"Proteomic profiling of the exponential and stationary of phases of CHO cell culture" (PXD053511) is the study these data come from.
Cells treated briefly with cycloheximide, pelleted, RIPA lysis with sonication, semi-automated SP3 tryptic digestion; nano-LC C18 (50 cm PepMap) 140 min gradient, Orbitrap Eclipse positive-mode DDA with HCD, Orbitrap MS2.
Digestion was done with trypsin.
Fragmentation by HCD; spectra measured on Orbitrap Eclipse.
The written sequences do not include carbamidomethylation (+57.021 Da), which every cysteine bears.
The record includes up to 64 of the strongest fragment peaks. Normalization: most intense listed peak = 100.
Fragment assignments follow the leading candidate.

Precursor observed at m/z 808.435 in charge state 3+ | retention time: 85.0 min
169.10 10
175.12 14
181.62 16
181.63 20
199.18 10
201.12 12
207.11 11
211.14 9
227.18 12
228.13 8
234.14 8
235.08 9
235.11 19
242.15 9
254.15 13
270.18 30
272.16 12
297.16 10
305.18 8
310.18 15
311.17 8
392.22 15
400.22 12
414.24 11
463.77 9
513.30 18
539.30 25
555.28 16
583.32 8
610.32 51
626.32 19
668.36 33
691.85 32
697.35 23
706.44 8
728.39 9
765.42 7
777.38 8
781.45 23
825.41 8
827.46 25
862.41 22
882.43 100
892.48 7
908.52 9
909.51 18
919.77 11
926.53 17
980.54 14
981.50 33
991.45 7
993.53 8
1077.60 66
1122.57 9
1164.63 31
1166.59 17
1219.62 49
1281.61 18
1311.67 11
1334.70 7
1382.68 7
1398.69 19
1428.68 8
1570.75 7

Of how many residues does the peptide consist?
24 amino acid residues.

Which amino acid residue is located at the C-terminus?
K (lysine).

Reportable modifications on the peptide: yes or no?
Yes, report oxidation on M13.

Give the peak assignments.
1077.60 (y10), 668.36 (y6), 1164.63 (y11), 827.46 (b9), 539.30 (y10++), 781.45 (y7), 1398.69 (y13), 513.30 (b5), 909.51 (y8), 926.53 (b10), 310.18 (y2), 980.54 (y9), 254.15 (b3-H2O), 201.12 (b2), 400.22 (int(SALQ)), 272.16 (b3), 1311.67 (y12), 297.16 (int(PAQ)), 728.39 (b8), 908.52 (b10-H2O), 228.13 (int(AGV)), 892.48 (y8-NH3), 1334.70 (y13-CH4SO)

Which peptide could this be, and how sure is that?
ISALQSAGVVVSM[+15.9949]SPAQLGSTIYK, probability 99%